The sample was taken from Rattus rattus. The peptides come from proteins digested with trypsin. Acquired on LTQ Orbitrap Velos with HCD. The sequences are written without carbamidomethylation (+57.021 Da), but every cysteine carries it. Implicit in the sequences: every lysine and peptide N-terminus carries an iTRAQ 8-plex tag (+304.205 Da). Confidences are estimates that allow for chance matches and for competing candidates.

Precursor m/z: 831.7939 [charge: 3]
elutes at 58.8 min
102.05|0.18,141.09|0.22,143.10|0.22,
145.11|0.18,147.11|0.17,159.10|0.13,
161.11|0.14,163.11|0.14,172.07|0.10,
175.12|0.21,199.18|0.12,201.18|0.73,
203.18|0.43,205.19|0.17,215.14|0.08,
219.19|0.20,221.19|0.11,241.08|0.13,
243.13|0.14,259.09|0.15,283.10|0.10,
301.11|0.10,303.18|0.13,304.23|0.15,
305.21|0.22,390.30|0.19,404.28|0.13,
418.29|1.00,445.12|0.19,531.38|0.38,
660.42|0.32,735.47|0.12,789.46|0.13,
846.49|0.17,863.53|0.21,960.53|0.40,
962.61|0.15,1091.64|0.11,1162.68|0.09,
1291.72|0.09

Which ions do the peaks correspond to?
b1 (418.29), b6 (960.53), b2 (531.38), b3 (660.42), intact tag (305.21), y1 (175.12), y4 (863.53), a1 (390.30), immonium E (102.05), b5 (846.49), y5 (962.61), EE internal (259.09), LE internal (243.13), y2 (303.18), EE-18 internal (241.08), b4 (789.46), y3 (735.47), y6 (1091.64), EGN-18 internal (283.10), EGN internal (301.11), GN internal (172.07), y7 (1162.68), y8 (1291.72), LE-28 internal (215.14)

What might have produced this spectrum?
LLEEGNIEEAEVQKQR
Match confidence: 99%

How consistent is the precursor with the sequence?
The calculated m/z is 831.7971, so the error is -3.9 ppm.